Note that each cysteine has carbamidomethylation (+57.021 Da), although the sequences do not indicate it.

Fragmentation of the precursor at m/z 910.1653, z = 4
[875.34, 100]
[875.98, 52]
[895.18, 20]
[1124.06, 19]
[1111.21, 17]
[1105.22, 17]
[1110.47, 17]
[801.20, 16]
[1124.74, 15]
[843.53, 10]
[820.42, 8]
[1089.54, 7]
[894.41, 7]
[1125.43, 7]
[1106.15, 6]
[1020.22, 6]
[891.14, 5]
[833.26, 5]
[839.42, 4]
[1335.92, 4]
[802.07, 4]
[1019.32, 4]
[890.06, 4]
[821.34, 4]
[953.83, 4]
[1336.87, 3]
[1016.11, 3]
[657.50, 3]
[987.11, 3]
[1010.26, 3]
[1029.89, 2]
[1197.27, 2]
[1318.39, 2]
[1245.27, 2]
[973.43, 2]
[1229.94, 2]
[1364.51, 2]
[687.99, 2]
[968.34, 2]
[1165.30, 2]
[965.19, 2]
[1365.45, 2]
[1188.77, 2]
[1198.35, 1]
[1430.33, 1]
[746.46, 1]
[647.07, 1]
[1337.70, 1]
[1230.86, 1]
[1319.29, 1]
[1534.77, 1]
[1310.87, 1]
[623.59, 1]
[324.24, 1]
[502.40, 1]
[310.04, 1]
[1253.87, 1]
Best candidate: (+43.01)-EHPWEVM(+15.99)PDLYFYRDPEEIEKEEQAAAEK
Confidence in the match: 0.75
Explained peaks: [(801.20, "y14++"), (820.42, "y20+++"), (875.34, "y8"), (1016.11, "y25+++"), (1019.32, "b15++"), (1110.47, "y27+++"), (1197.27, "b18++"), (1318.39, "b20++"), (1335.92, "y22++")]

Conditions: Organisms in this study: Homo sapiens and Mus musculus. Digested with trypsin. The fragment scans are low resolution (about ±0.5 m/z).